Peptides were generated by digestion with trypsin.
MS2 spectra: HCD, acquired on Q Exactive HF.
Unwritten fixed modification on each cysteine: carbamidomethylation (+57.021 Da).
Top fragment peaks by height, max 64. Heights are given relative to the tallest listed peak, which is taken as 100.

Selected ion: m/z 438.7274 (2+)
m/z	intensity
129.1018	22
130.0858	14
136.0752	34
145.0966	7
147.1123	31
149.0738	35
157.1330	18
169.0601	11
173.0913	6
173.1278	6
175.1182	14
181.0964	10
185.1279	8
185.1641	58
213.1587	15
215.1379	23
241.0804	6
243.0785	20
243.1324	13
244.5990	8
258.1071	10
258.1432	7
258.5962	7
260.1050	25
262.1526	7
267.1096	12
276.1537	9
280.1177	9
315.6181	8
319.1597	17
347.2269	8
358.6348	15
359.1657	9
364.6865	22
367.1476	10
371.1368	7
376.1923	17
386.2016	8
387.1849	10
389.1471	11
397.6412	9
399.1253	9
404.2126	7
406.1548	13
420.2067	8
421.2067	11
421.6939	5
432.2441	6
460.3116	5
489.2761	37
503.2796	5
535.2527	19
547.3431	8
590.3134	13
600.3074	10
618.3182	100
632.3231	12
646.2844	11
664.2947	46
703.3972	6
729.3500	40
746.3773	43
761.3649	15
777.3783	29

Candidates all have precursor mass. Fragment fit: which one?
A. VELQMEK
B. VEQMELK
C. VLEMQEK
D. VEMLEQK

Answer: C
Counting the matched b and y ions gives 4 for A, 2 for B, 7 for C and 3 for D.

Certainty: very strong
Assigned peaks: 129.1018 y1-H2O | 130.0858 y1-NH3 | 147.1123 y1 | 185.1641 a2 | 213.1587 b2 | 258.1432 y2-H2O | 276.1537 y2 | 371.1368 int. EMQ-H2O | 386.2016 y3-H2O | 387.1849 y3-NH3 | 389.1471 int. EMQ | 404.2126 y3 | 535.2527 y4 | 646.2844 y5-H2O | 664.2947 y5 | 777.3783 y6